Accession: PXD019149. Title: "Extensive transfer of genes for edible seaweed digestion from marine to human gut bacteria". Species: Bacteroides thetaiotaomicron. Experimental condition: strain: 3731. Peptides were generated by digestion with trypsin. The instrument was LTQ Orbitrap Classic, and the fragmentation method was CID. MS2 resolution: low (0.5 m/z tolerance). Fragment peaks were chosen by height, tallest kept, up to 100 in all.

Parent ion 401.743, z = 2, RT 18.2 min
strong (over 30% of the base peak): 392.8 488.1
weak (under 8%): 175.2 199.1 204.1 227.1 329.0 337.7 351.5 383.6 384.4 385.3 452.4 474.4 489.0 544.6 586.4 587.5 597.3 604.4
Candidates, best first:
- AGTVTVVR (0.85)
- KSIALDR (0.05)
PTMs: none | Calculated mass: 801.4709 Da | Measured neutral mass: 801.471 Da
Labelled peaks (top candidate): [(392.8, "precursor-H2O++"), (474.4, "y4+")]